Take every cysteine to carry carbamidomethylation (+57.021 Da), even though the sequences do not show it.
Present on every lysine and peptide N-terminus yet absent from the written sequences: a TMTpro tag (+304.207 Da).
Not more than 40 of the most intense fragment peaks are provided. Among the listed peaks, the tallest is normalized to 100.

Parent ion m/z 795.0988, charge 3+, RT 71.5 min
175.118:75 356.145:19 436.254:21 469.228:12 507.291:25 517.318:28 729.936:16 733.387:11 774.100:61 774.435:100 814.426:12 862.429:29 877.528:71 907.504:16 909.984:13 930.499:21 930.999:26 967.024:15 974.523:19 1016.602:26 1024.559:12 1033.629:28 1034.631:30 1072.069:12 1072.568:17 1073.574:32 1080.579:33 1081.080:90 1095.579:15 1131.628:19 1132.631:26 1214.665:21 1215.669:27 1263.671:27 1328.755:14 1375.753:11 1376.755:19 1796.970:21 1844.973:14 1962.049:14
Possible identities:
- MAPEEIIM[+15.9949]DRPFLFVVR (0.90)
Modifications: oxidation on M8 | Intensity explained: 40% | Backbone bonds with an ion: 7 of 16 | Protein: Plasminogen activator inhibitor 1 (SERPINE1, P05121) | Species: Homo sapiens | Precursor neutral mass: 2382.275 Da
Annotated peaks: y1 = 175.118 | int. PEE = 356.145 | b1 = 436.254 | int. PEEI = 469.228 | b2 = 507.291 | y8^2+ = 517.318 | b4 = 733.387 | b5 = 862.429 | y7 = 877.528 | y16^2+ = 974.523 | y8-17 = 1016.602 | y8 = 1033.629 | y8 iso1 = 1034.631 | y9-17 = 1131.628 | y9-17 iso1 = 1132.631

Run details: organism=Homo sapiens. Experimental condition: strain: IMR-90; material: lung fibroblast culture supernatant (secretome); method: TMT multiplexed, Orbitrap Fusion Lumos; extract: tryptic peptides. Cleaved with trypsin.